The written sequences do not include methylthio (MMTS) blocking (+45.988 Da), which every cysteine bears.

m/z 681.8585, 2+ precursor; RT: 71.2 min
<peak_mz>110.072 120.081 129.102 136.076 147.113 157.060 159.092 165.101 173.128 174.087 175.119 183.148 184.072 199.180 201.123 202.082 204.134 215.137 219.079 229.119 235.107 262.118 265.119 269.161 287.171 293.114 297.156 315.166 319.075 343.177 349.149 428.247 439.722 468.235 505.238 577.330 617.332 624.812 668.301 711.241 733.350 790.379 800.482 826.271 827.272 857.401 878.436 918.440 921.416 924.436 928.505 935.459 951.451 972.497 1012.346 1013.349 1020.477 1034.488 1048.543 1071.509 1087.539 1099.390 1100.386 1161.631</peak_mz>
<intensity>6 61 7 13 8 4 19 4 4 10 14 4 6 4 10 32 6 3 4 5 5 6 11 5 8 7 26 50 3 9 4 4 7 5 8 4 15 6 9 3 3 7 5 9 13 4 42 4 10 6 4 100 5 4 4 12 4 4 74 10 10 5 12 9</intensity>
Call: NSILGPLYSQDR
Estimated probability: 0.99
Formula: C59H95N17O20
Calculated monoisotopic mass: 1361.6939 Da
Share of listed intensity explained: 56%
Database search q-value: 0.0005
From protein: Actin-histidine N-methyltransferase (Setd3, G3V6U9)
Species: Rattus norvegicus
Observed mass: 1361.702 Da
Residues whose order the peaks leave open: N1-S2, P6-L7, S9-D11
Peaks accounted for:
mz,ion
175.12,y1
505.24,y4
668.30,y5
878.44,y7
439.72,y7²⁺
935.46,y8
468.24,y8²⁺
1048.54,y9
1161.63,y10
202.08,b2
315.17,b3
428.25,b4
918.44,y8-NH3
184.07,b2-H2O
297.16,b3-H2O
174.09,a2
287.17,a3
173.13,SI-CO internal
201.12,SI internal
136.08,immonium Y

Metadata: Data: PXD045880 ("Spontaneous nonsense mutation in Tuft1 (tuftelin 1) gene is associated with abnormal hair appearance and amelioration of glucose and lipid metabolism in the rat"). Sample organism: Rattus norvegicus. Recorded for this sample: strain: BXH6 recombinant inbred; material: liver; genotype: wild type. Protease used: trypsin. MS/MS on Orbitrap Exploris 480, fragmentation by HCD.